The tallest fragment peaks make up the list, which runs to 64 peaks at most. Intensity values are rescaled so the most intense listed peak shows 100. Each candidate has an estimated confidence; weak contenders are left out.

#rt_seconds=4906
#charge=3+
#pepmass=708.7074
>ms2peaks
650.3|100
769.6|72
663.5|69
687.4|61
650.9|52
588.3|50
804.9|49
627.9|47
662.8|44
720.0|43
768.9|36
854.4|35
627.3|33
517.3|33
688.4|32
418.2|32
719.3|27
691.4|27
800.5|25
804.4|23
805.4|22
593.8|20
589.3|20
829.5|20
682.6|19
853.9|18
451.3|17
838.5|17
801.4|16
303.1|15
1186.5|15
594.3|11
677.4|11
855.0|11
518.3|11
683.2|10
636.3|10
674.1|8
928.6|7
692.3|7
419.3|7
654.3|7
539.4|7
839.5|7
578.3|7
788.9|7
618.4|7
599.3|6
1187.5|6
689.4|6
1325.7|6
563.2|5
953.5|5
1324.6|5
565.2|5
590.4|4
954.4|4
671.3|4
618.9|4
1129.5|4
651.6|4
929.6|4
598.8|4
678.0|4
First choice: [+304.2071]-C[+57.0215]IIFDQDGAIVAVDQR (0.99)
Mods: a TMTpro tag on the N-terminus and carbamidomethylation on C1; Formula: C86[13C]7H151N23[15N]2O29S; Matched intensity: 53%; Cleavages seen: 12 of 15; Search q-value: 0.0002; From protein: Glycerol kinase (glpK, A0A291Q3S2); Observed mass: 2123.100 Da
Peak identities:
303.1: y2
418.2: y3
517.3: y4
588.3: y5
687.4: y6
800.5: y7
928.6: y9
578.3: b2
691.4: b3
838.5: b4
953.5: b5
627.3: b8++
1324.6: b9
662.8: b9++
719.3: b10++
768.9: b11++
804.9: b12++
854.4: b13++
618.4: b8-H2O++
663.5: a3
419.3: y3 M+1
518.3: y4 M+1
589.3: y5 M+1
688.4: y6 M+1
692.3: b3 M+1
801.4: y7 M+1
839.5: b4 M+1
929.6: y9 M+1

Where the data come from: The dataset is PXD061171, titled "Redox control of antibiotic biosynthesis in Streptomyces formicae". The sample comes from Streptomyces formicae. Sample details: material: whole-cell biomass; medium: SFM agar; time: 5 days growth. Proteolysis: trypsin. The mass spectrometer used was Orbitrap Eclipse, with CID as the fragmentation method. Fragment m/z values are accurate only to about 0.5.